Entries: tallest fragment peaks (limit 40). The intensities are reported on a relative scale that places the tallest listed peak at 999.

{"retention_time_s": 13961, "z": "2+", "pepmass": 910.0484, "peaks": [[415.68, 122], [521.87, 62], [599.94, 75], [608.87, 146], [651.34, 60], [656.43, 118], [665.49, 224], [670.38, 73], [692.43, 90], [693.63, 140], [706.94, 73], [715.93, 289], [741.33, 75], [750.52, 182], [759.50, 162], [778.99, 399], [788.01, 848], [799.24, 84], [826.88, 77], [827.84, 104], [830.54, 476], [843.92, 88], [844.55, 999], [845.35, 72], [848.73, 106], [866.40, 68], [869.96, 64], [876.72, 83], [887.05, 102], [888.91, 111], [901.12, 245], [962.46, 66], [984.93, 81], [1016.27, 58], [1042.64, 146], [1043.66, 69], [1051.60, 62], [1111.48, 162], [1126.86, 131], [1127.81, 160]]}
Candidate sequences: {"[TMT6plex]-AGK[TMT6plex]DLVSSLTSGLL": "99%"}
Molecular formula: C75[13C]8H145N17[15N]2O25; Error: -2.5 ppm; Share of listed intensity explained: 48%; Cleavages seen: 6 of 13; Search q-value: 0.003; Protein match: ATP-citrate synthase (Acly, P16638); Species: Rattus norvegicus; Measured neutral mass: 1818.082 Da
Peak annotations:
- b13^2, 844.55
- b12^2, 788.01
- b4, 830.54
- precursor-H2O^2, 901.12
- b9^2, 665.49
- y8-H2O or b11^2, 759.50
- b6, 1042.64
- y9, 876.72
- b6 M+1, 1043.66

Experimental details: Taxon: Rattus norvegicus. Sample details: strain: Han Wistar (RjHan:WI); time: 12 weeks on diet; diet: CDAA and CSAA animals mixed in one TMT plex. Enzyme: trypsin. Fragment spectra were generated by CID and measured on Orbitrap Fusion Lumos. Expect fragment mass errors of up to 0.5 m/z.